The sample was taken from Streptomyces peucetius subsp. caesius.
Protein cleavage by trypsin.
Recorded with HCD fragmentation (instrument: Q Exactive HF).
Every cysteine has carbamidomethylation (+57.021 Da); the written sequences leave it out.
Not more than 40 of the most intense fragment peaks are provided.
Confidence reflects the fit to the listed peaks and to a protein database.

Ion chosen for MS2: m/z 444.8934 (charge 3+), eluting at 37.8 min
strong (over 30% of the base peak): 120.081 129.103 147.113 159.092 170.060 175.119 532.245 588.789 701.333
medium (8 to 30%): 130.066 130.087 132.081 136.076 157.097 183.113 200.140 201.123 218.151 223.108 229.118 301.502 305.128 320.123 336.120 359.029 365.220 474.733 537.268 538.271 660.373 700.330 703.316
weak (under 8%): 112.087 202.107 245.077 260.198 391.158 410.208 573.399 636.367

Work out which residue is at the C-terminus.
Arginine, R.

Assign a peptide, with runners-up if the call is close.
GVLDEVEMERR (0.99)

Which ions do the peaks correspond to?
112.09: imm. R-NH3
129.10: a2
157.10: b2
175.12: y1
410.21: y6(2+)
474.73: y7(2+)
532.25: y8(2+)
588.79: y9(2+)
703.32: y5-NH3

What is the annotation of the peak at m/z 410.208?
m/z 410.208 is identified as y6(2+), representing the last 6 residues (VEMERR), charge 2+.

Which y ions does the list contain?
y1, y6, y7, y8 and y9.

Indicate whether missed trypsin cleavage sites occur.
1 missed: after R10.

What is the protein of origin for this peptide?
ATP-binding cassette domain-containing protein (OGH68_29065, A0ABY6IG06), residues 115 to 125.